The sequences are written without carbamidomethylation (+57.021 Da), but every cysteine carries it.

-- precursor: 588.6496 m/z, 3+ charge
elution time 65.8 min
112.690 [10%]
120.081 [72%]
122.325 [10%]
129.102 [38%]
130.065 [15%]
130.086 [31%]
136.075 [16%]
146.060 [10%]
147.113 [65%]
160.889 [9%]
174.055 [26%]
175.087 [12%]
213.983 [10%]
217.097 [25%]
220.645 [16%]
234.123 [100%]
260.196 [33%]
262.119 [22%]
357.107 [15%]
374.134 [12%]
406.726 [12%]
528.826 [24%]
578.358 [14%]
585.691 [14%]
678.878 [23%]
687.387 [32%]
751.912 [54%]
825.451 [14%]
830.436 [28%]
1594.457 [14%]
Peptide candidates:
#1 NFEW(diox)VADRVELLLK	strong
Modified residues: dioxidation on W4
Bond coverage: 7 of 13
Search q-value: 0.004
Protein: Bifunctional phosphoribosylaminoimidazole carboxylase/phosphoribosylaminoimidazole succinocarboxamide synthetase (Paics, Q9DCL9)
Location: 248-261
Species: Mus musculus
Peak assignments: 120.08 is imm. F; 129.10 is y1-H2O; 130.09 is y1-NH3; 147.11 is y1; 234.12 is a2; 260.20 is y2; 262.12 is b2; 374.13 is b3-NH3; 528.83 is y9++; 578.36 is y10++; 678.88 is y11-NH3++; 687.39 is y11++; 751.91 is y12++; 825.45 is y13++

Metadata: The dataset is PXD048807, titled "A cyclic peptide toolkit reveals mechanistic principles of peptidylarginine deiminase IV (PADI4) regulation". The sample was obtained from Mus musculus. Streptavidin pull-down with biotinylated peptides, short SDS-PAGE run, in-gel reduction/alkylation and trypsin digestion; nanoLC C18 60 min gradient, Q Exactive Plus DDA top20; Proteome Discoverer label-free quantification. Sample conditions: strain: E14 mouse embryonic stem cells; material: cell lysate; genotype: stable expression of human PADI4; extract: cyclic peptide pull-down. Cleavage enzyme: trypsin. Which fragmentation method? HCD.